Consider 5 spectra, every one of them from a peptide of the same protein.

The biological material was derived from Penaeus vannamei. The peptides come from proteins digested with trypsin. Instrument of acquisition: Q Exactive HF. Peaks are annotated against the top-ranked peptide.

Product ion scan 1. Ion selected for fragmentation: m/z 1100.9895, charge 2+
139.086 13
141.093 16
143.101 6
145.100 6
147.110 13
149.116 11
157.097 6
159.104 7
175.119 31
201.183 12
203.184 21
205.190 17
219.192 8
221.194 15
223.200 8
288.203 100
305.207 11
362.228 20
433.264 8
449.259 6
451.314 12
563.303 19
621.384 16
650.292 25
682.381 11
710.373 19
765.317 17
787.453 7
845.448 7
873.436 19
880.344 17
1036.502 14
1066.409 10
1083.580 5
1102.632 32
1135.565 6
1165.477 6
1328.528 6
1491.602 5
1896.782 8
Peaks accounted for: y1 at 175.12; y2 at 288.20; y5 at 650.29; y6 at 765.32; y7 at 880.34; y9 at 1066.41; y10 at 1165.48; y11 at 1328.53; y12 at 1491.60; b1 at 362.23; b2 at 449.26; b3 at 563.30; b4 at 710.37; b5 at 873.44; b6 at 1036.50; b7 at 1135.57; a4 at 682.38; a5 at 845.45
Candidate: [iTRAQ8plex]-GSNFYYVADDDC[Carbamidomethyl]SDIR
Estimated confidence: 99%
Alternative assignments: n/a

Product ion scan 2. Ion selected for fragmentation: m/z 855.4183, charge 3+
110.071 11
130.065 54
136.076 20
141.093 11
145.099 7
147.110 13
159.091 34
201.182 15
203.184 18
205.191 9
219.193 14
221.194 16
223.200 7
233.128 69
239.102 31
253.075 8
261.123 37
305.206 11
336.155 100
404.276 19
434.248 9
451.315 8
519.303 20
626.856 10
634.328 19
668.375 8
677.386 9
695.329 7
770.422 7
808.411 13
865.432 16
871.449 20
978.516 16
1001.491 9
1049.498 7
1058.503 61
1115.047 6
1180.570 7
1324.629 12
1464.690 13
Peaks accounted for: y2 at 239.10; y3 at 336.16; b1 at 404.28; b2 at 519.30; b3 at 634.33; b5(2+) at 626.86; b6(2+) at 677.39; b7(2+) at 770.42; b9(2+) at 871.45; b13(2+) at 1058.50; b14(2+) at 1115.05; b6-H2O(2+) at 668.38; b13-H2O(2+) at 1049.50; PY-CO internal at 233.13; PY internal at 261.12; Y immonium at 136.08; W immonium at 159.09
Candidate: [iTRAQ8plex]-VDDK[iTRAQ8plex]WTWSDSGDDLPYG
Estimated confidence: 99%
Alternative assignments: n/a

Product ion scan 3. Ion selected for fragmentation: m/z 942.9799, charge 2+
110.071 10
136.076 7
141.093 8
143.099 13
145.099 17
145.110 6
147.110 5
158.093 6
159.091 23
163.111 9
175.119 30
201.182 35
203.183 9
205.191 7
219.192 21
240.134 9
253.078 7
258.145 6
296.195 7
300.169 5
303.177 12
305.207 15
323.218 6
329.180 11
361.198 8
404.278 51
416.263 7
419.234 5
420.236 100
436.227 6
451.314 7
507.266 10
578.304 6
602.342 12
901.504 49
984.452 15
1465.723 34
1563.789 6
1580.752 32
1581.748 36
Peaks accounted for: y1 at 175.12; y3 at 303.18; y4 at 416.26; y5 at 602.34; y7 at 901.50; y12 at 1465.72; b1 at 420.24; b2 at 507.27; b3 at 578.30; b6 at 984.45; y1-NH3 at 158.09; WL internal at 300.17; Y immonium at 136.08; W immonium at 159.09
Candidate: [iTRAQ8plex]-N[Deamidated]SAYQDWLWIGAR
Estimated confidence: 99%
Alternative assignments: n/a

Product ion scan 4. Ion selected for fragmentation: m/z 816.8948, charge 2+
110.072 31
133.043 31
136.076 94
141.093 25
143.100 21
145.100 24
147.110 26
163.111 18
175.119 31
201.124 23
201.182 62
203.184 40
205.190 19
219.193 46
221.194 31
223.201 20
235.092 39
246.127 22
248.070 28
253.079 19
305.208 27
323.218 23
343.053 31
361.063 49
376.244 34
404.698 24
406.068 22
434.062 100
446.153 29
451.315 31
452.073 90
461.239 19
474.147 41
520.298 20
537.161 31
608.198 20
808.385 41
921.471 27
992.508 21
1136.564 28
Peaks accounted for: y2 at 235.09; b1 at 376.24; b5 at 808.39; b6 at 921.47; b7 at 992.51; b9 at 1136.56; C(cam) immonium at 133.04; Y immonium at 136.08
Candidate: [iTRAQ8plex]-ASC[Carbamidomethyl]QGLASGYVTD
Estimated confidence: 99%
Alternative assignments: n/a

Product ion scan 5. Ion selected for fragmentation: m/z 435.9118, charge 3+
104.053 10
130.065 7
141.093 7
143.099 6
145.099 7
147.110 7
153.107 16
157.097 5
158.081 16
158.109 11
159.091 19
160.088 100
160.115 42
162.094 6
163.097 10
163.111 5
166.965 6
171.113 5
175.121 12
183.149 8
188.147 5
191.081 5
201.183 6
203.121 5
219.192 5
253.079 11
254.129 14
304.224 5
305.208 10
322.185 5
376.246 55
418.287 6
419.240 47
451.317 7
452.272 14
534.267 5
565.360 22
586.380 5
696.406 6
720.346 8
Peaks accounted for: y1 at 175.12; y2 at 322.19; y3 at 419.24; y4 at 534.27; y5 at 720.35; b1 at 376.25; b3 at 586.38; W immonium at 159.09
Candidate: [iTRAQ8plex]-APLWDPFR
Estimated confidence: 99%
Alternative assignments: n/a

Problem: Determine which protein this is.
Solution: C-type lectin (C7M84_002444, A0A3R7MK47).

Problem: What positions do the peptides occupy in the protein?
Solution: VDDKWTWSDSGDDLPYG (173-189), APLWDPFR (190-197), ASCQGLASGYVTD (279-291), NSAYQDWLWIGAR (312-324), GSNFYYVADDDCSDIR (366-381).

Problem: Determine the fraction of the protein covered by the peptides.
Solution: The covered part amounts to 67 of 389 residues (17%).